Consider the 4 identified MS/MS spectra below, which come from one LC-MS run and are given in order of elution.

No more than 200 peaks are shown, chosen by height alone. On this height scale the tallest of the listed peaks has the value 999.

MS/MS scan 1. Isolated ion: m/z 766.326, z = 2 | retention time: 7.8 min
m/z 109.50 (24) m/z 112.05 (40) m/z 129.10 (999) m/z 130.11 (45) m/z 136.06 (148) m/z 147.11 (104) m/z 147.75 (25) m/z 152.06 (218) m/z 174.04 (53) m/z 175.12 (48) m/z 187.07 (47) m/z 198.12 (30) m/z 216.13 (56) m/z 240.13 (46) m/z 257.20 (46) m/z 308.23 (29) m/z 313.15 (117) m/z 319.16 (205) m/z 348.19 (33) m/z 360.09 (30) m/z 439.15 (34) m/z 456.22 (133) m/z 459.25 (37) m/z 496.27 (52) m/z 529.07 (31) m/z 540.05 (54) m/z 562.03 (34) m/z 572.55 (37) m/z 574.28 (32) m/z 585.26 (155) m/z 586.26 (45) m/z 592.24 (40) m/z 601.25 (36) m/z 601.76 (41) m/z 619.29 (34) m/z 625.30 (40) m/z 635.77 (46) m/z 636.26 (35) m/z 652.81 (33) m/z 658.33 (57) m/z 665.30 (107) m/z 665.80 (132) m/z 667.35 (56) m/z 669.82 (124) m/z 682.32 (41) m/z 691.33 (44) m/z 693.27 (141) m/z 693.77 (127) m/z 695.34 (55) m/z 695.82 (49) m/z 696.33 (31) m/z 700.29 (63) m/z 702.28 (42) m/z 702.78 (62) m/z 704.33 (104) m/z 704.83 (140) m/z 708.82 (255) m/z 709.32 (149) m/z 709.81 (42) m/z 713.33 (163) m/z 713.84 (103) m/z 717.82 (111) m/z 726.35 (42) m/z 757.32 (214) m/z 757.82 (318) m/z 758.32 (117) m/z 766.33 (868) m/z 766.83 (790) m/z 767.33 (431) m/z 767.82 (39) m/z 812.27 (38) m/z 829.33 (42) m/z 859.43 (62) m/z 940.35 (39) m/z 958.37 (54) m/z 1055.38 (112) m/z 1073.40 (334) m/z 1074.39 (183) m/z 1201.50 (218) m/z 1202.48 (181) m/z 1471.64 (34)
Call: DSKKDEEDEHGDK
Confidence in the match: 0.99
Precursor neutral mass: 1530.637 Da
Order not shown by the fragments: none
Ions assigned: 129.10 -> y1-H2O | 130.11 -> y1-H2O M+1 | 147.11 -> y1 | 198.12 -> int(SK-H2O) | 216.13 -> int(SK) | 257.20 -> int(KK) | 313.15 -> b3-H2O | 319.16 -> y3 | 439.15 -> int(DEHG) | 456.22 -> y4 | 459.25 -> b4 | 574.28 -> b5 | 585.26 -> y5 | 586.26 -> y5 M+1 | 592.24 -> y10-H2O++ | 601.25 -> y10++ | 601.76 -> y10++ M+1 | 635.77 -> b11++ | 636.26 -> b11++ M+1 | 665.30 -> y11++ | 665.80 -> y11++ M+1 | 693.27 -> b12++ | 693.77 -> b12++ M+1 | 700.29 -> y6 | 708.82 -> y12++ | 709.32 -> y12++ M+1 | 757.32 -> precursor-H2O++ | 757.82 -> precursor-NH3++ | 758.32 -> precursor-NH3++ M+1 | 766.33 -> precursor++ | 766.83 -> precursor++ M+1 | 767.33 -> precursor++ M+2 | 829.33 -> y7 | 940.35 -> y8-H2O | 958.37 -> y8 | 1055.38 -> y9-H2O | 1073.40 -> y9 | 1201.50 -> y10

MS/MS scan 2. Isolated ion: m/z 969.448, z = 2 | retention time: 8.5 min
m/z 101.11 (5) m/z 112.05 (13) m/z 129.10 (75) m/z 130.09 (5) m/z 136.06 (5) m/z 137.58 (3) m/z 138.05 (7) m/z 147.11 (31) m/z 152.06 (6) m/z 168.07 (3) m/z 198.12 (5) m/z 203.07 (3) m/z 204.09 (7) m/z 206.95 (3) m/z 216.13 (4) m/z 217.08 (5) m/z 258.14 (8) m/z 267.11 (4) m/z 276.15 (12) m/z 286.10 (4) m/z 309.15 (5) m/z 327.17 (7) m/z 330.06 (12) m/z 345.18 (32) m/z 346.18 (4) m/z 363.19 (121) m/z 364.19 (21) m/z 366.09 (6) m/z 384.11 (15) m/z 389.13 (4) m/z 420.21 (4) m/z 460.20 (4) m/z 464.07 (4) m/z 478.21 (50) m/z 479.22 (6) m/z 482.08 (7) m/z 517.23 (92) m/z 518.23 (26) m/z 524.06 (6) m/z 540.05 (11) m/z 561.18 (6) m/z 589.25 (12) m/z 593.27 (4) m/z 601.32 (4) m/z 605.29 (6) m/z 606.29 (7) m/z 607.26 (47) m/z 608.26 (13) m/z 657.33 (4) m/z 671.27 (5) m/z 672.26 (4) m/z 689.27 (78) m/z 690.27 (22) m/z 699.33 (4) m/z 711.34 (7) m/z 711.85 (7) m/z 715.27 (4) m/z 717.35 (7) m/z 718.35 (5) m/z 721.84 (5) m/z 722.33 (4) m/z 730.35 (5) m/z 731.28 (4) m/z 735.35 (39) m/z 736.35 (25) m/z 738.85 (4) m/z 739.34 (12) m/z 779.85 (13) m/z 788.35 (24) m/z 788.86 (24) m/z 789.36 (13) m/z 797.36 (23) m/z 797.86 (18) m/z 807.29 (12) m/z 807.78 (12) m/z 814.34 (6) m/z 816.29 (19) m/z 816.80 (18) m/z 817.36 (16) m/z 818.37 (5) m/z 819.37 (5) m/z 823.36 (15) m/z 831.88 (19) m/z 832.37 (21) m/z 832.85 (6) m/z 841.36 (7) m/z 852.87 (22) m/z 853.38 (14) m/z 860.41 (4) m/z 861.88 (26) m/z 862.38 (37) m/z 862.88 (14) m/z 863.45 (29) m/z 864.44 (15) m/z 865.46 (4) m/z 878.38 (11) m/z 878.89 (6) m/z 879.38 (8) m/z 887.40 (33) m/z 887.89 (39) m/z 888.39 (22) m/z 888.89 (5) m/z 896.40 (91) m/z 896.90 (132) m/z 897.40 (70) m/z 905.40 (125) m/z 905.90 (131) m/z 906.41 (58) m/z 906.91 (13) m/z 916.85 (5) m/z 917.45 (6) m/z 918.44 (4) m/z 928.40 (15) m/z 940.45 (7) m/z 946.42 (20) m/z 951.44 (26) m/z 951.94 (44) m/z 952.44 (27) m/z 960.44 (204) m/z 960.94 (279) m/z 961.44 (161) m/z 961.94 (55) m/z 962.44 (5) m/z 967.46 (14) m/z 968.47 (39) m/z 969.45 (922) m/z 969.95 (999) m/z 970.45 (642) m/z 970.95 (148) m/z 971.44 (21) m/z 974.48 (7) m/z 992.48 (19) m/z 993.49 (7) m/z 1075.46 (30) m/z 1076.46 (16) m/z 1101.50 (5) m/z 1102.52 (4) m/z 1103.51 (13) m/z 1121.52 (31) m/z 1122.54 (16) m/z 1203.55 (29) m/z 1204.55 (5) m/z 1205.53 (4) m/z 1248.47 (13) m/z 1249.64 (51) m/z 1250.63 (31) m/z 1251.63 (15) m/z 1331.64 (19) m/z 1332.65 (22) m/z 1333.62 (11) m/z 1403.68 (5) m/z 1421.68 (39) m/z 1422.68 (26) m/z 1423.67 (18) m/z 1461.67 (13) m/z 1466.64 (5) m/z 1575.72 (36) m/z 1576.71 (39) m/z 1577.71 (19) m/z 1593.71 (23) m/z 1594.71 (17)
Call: KSEGDGDKEEKKEDSEK
Confidence in the match: 0.99
Precursor neutral mass: 1936.881 Da
Order not shown by the fragments: G4-D5, G6-D7
Ions assigned: 101.11 -> a1 | 129.10 -> y1-H2O | 130.09 -> y1-NH3 | 147.11 -> y1 | 198.12 -> b2-H2O | 203.07 -> int(DS) | 216.13 -> b2 | 217.08 -> int(SE) | 258.14 -> y2-H2O | 276.15 -> y2 | 327.17 -> b3-H2O | 345.18 -> b3 | 346.18 -> b3 M+1 | 363.19 -> y3 | 364.19 -> y3 M+1 | 389.13 -> int(SEGD) | 460.20 -> y4-H2O | 478.21 -> y4 | 479.22 -> y4 M+1 | 517.23 -> b5 | 518.23 -> b5 M+1 | 589.25 -> y5-H2O | 593.27 -> b11-H2O++ | 607.26 -> y5 | 608.26 -> y5 M+1 | 657.33 -> b12-H2O++ | 671.27 -> b7-H2O | 689.27 -> b7 | 690.27 -> b7 M+1 | 711.34 -> y12++ | 711.85 -> y12++ M+1 | 717.35 -> y6-H2O | 718.35 -> y6-H2O M+1 | 721.84 -> b13-H2O++ | 722.33 -> b13-NH3++ | 735.35 -> y6 | 736.35 -> y6 M+1 | 779.85 -> b14-NH3++ | 788.35 -> b14++ | 788.86 -> b14++ M+1 | 789.36 -> b14++ M+2 | 797.36 -> y14++ | 797.86 -> y14++ M+1 | 817.36 -> b8 | 818.37 -> b8 M+1 | 819.37 -> b8 M+2 | 823.36 -> b15-NH3++ | 831.88 -> b15++ | 852.87 -> y15-H2O++ | 853.38 -> y15-H2O++ M+1 | 861.88 -> y15++ | 862.38 -> y15++ M+1 | 862.88 -> y15++ M+2 | 863.45 -> y7 | 887.40 -> b16-H2O++ | 896.40 -> b16++ | 896.90 -> y16-NH3++ | 897.40 -> y16-NH3++ M+1 | 905.40 -> y16++ | 905.90 -> y16++ M+1 | 906.41 -> y16++ M+2 | 906.91 -> y16++ M+3 | 928.40 -> b9-H2O | 946.42 -> b9 | 960.44 -> precursor-H2O++ | 960.94 -> precursor-NH3++ | 961.44 -> precursor-NH3++ M+1 | 961.94 -> precursor-NH3++ M+2 | 962.44 -> precursor-NH3++ M+3 | 969.45 -> precursor++ | 969.95 -> precursor++ M+1 | 970.45 -> precursor++ M+2 | 970.95 -> precursor++ M+3 | 974.48 -> y8-H2O | 992.48 -> y8 | 993.49 -> y8 M+1 | 1075.46 -> b10 | 1076.46 -> b10 M+1 | 1103.51 -> y9-H2O | 1121.52 -> y9 | 1122.54 -> y9 M+1 | 1203.55 -> b11 | 1204.55 -> b11 M+1 | 1249.64 -> y10 | 1250.63 -> y10 M+1 | 1251.63 -> y10 M+2 | 1331.64 -> b12 | 1332.65 -> b12 M+1 | 1403.68 -> y12-H2O | 1421.68 -> y12 | 1575.72 -> b14 | 1576.71 -> y14-NH3 | 1577.71 -> y14-NH3 M+1 | 1593.71 -> y14 | 1594.71 -> y14 M+1

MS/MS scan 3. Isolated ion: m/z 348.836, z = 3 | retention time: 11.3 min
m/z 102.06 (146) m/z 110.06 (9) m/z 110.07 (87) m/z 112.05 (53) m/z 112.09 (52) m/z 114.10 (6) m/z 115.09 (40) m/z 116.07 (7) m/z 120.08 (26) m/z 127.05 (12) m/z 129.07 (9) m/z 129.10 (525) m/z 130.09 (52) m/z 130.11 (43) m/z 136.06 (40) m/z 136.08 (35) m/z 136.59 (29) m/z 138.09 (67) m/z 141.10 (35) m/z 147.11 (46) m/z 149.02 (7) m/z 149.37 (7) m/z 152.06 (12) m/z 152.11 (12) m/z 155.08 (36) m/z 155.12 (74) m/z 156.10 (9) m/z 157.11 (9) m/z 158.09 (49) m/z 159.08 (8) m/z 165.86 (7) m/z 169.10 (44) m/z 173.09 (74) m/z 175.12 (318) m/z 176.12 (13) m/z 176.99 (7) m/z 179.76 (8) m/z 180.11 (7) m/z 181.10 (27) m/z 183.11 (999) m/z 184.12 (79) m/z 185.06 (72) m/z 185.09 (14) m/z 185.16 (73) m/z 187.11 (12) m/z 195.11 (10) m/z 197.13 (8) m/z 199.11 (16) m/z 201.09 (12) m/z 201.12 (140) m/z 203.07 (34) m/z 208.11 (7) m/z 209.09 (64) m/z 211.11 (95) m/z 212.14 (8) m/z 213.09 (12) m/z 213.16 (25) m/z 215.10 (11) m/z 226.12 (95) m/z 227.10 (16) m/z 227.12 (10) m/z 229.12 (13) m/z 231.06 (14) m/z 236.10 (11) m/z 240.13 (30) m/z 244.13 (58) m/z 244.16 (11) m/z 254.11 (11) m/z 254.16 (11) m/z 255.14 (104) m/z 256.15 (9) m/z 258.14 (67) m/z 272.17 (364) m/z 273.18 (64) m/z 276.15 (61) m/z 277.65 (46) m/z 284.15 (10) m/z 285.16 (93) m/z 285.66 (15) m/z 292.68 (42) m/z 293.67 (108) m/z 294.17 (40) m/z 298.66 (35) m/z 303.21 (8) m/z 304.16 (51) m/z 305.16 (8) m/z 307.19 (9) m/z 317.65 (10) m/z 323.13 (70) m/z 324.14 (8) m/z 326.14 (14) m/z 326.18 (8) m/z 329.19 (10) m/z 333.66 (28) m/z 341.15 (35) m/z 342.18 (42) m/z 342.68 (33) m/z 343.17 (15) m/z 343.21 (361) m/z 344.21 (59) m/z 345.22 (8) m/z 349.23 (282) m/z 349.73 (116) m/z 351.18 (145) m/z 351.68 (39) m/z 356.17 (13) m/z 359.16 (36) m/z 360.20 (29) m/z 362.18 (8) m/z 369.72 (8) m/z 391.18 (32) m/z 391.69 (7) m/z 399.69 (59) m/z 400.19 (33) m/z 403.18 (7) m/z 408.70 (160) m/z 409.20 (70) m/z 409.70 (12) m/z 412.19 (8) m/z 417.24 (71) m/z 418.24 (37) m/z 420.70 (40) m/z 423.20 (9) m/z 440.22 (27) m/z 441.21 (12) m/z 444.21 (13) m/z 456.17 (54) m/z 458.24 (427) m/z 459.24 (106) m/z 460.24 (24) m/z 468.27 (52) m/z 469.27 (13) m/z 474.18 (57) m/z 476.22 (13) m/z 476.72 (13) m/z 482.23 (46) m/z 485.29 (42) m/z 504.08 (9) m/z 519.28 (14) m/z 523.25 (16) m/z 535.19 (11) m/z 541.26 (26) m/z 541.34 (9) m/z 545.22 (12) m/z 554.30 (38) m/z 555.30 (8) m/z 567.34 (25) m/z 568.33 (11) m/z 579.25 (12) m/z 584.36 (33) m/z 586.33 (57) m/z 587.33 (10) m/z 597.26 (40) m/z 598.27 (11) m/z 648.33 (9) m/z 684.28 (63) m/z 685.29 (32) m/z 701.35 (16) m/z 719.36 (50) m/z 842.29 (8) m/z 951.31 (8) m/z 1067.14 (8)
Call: EVDDKDAPR
Confidence in the match: 0.99
Precursor neutral mass: 1043.486 Da
Order not shown by the fragments: E1-V2
Ions assigned: 102.06 -> a1 | 112.09 -> R-NH3 immonium | 136.59 -> y2++ | 141.10 -> int(AP-CO) | 157.11 -> y1-H2O | 158.09 -> y1-NH3 | 169.10 -> int(AP) | 175.12 -> y1 | 176.12 -> y1 M+1 | 187.11 -> int(VD-CO) | 201.12 -> a2 | 203.07 -> int(DD-CO) | 211.11 -> b2-H2O | 215.10 -> int(VD) | 229.12 -> b2 | 231.06 -> int(DD) | 244.13 -> int(DK) | 254.16 -> y2-H2O | 255.14 -> y2-NH3 | 256.15 -> y2-NH3 M+1 | 272.17 -> y2 | 273.18 -> y2 M+1 | 285.16 -> y5-NH3++ | 285.66 -> y5-NH3++ M+1 | 293.67 -> y5++ | 294.17 -> y5++ M+1 | 326.14 -> b3-H2O | 326.18 -> y3-NH3 | 342.18 -> y6-H2O++ | 342.68 -> y6-H2O++ M+1 | 343.21 -> y3 | 344.21 -> y3 M+1 | 345.22 -> y3 M+2 | 351.18 -> y6++ | 351.68 -> y6++ M+1 | 359.16 -> int(DDK) | 399.69 -> y7-H2O++ | 400.19 -> y7-H2O++ M+1 | 408.70 -> y7++ | 409.20 -> y7++ M+1 | 409.70 -> y7++ M+2 | 440.22 -> y4-H2O | 458.24 -> y4 | 459.24 -> y4 M+1 | 460.24 -> y4 M+2 | 474.18 -> int(DDKD) | 586.33 -> y5 | 587.33 -> y5 M+1 | 684.28 -> b6-H2O | 685.29 -> b6-H2O M+1 | 701.35 -> y6

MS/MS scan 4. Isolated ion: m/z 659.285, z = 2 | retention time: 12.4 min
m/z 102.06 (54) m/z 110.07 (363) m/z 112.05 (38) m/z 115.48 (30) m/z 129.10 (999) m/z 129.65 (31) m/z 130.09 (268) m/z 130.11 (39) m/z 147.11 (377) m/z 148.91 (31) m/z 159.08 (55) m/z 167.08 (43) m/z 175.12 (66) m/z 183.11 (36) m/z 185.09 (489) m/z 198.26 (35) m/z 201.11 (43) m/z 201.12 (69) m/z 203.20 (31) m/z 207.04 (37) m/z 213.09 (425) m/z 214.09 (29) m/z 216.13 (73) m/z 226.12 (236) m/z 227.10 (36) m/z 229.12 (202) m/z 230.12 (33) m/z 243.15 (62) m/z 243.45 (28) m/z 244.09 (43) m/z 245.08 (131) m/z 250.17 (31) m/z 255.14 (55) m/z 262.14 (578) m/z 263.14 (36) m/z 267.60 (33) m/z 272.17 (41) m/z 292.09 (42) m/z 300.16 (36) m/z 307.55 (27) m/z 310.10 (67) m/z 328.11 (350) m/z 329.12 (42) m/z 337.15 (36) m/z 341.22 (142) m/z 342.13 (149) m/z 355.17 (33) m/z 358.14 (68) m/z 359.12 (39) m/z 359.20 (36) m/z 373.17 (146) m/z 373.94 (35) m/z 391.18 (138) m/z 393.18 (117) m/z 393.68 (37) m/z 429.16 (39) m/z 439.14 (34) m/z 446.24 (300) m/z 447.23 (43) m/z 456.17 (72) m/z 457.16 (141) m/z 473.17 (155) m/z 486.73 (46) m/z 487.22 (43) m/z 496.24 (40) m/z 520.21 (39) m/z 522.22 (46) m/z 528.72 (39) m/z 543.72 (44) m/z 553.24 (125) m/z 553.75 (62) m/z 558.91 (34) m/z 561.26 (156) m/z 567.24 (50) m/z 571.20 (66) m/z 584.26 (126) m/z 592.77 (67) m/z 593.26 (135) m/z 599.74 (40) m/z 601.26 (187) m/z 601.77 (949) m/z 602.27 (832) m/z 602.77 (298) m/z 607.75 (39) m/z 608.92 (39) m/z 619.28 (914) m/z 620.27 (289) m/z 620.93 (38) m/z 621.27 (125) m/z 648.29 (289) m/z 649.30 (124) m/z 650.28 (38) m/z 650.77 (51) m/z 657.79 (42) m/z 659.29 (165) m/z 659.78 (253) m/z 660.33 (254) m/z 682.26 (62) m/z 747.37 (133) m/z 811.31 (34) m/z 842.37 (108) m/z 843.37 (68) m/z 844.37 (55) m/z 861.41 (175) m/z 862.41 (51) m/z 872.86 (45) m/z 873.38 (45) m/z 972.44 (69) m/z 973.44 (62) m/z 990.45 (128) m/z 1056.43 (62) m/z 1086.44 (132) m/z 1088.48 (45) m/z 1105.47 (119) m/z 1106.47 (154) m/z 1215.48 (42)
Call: DPDENKPMEDK
Confidence in the match: 0.99
Precursor neutral mass: 1316.555 Da
Order not shown by the fragments: none
Ions assigned: 102.06 -> E immonium | 129.10 -> y1-H2O | 130.09 -> y1-NH3 | 130.11 -> y1-H2O M+1 | 147.11 -> y1 | 185.09 -> a2 | 213.09 -> b2 | 214.09 -> b2 M+1 | 243.15 -> int(NK) | 244.09 -> int(EN) | 245.08 -> int(DE) | 262.14 -> y2 | 263.14 -> y2 M+1 | 310.10 -> b3-H2O | 328.11 -> b3 | 329.12 -> b3 M+1 | 342.13 -> int(PDE) | 358.14 -> int(PME) | 359.12 -> int(DEN) | 373.17 -> y3-H2O | 391.18 -> y3 | 429.16 -> a4 | 439.14 -> b4-H2O | 456.17 -> int(PDEN) | 457.16 -> b4 | 473.17 -> int(PMED) | 486.73 -> y8-H2O++ | 487.22 -> y8-H2O++ M+1 | 522.22 -> y4 | 528.72 -> b9++ | 553.24 -> y9++ | 553.75 -> y9++ M+1 | 571.20 -> b5 | 584.26 -> int(PDENK) | 592.77 -> y10-H2O++ | 593.26 -> y10-NH3++ | 601.26 -> y5-H2O | 601.77 -> y10++ | 602.27 -> y10++ M+1 | 602.77 -> y10++ M+2 | 619.28 -> y5 | 620.27 -> y5 M+1 | 650.28 -> precursor-H2O++ | 650.77 -> precursor-NH3++ | 682.26 -> b6-NH3 | 747.37 -> y6 | 861.41 -> y7 | 862.41 -> y7 M+1 | 972.44 -> y8-H2O | 973.44 -> y8-H2O M+1 | 990.45 -> y8 | 1056.43 -> b9 | 1105.47 -> y9 | 1106.47 -> y9 M+1

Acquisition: This one is from Homo sapiens. Experimental condition: run type: fraction series; strain: HCCLM3; material: cells; health: hepatocellular carcinoma; method: Q Exactive, data-dependent LC-MS/MS. Ion dissociation was performed by HCD.